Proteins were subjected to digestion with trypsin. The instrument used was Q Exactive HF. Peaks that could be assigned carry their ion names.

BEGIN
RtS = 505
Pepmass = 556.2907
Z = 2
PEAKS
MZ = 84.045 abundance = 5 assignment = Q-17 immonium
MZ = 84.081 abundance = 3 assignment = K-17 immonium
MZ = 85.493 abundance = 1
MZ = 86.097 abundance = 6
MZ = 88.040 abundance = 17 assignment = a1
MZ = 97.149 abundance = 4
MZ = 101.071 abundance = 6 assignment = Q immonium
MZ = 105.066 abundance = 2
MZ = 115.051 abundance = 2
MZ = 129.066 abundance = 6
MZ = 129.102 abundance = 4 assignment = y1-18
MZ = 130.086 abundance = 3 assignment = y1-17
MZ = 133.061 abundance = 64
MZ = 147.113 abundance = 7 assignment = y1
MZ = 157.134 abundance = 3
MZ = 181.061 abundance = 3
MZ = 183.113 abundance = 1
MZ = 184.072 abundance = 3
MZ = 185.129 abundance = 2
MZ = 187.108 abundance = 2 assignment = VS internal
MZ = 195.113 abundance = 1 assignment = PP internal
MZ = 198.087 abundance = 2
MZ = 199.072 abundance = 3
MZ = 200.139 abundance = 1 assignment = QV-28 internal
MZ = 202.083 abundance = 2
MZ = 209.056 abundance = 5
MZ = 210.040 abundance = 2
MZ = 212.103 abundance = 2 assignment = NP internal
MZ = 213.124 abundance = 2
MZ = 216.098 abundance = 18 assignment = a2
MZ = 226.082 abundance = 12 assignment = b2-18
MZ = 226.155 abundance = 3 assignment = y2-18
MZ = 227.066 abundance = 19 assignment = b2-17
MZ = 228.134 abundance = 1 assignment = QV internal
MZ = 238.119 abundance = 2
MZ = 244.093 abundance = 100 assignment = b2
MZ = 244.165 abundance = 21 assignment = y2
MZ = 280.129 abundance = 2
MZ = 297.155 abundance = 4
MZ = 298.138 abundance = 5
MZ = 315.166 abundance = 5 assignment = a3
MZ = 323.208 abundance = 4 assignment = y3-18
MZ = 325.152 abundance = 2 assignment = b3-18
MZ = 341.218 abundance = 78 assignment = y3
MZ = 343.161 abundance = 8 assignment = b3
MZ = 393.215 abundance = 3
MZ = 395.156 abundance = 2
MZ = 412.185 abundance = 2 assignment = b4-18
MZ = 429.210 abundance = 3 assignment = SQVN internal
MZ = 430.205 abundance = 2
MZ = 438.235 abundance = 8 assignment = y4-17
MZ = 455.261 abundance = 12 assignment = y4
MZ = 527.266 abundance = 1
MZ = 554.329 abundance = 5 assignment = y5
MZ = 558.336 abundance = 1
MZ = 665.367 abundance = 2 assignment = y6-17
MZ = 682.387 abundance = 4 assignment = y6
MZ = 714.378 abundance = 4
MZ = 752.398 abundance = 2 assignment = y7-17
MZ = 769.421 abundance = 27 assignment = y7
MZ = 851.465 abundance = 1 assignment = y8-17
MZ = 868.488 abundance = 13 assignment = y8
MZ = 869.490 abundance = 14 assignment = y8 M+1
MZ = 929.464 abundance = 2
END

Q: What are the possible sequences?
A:
#1 DQVSQVNPPK - 99%

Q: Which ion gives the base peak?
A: Peak m/z 244.093 -> b2: the first 2 residues (DQ), charge 1+.

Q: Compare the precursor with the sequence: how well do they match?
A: -0.1 ppm, based on a calculated m/z of 556.2907.